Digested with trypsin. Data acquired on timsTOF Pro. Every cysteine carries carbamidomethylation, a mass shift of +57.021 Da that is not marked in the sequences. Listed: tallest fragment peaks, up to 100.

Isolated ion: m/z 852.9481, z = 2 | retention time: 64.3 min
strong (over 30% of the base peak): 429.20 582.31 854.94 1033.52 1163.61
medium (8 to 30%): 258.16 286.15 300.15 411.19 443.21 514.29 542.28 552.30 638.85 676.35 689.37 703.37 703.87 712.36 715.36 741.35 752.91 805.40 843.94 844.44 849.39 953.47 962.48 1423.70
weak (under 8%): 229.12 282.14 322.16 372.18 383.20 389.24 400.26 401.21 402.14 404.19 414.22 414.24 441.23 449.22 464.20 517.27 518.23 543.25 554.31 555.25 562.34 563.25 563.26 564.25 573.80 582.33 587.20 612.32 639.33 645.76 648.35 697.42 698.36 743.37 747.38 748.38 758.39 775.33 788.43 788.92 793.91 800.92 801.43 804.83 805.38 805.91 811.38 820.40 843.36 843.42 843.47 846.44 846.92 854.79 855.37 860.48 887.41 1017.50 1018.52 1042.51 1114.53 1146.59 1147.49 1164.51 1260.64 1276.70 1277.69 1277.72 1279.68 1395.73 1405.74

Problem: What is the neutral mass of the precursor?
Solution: That works out to 1703.882 Da: (m/z − 1.00728) × 2.

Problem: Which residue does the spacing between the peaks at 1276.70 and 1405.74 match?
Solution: The gap is 129.04, which matches glutamate (E), residue mass 129.04.

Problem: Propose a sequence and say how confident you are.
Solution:
- EAVELPLTHYELYK 99%

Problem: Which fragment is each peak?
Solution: 552.30 is y4, 715.36 is y5 +Y, 953.47 is y7 +TH, 1163.61 is y9 +PL, 582.31 is y9(2+), 1276.70 is y10 +L, 638.85 is y10(2+), 1405.74 is y11 +E, 703.37 is y11(2+), 752.91 is y12(2+) +V, 788.43 is y13(2+) +A, 300.15 is b3 +EAV, 429.20 is b4 +E, 542.28 is b5 +L, 639.33 is b6 +P, 1395.73 is b12, 698.36 is b12(2+), 1146.59 is y9-NH3, 573.80 is y9-NH3(2+), 282.14 is b3-H2O, 411.19 is b4-H2O, 689.37 is b12-H2O(2+), 401.21 is a4, 514.29 is a5, 843.94 is precursor-H2O(2+), 844.44 is precursor-NH3(2+), 543.25 is HYEL internal, 612.32 is PLTHY internal, 741.35 is PLTHYE internal, 703.87 is y11(2+) 13C

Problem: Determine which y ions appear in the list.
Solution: y4, y5, y7, y9, y10, y11, y12 and y13.

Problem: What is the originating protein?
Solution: AAA+ ATPase domain-containing protein (IZO911_LOCUS11281, A0A813YDV9, Adineta steineri), residues 379 to 392 (other genes whose proteins hold it: 13).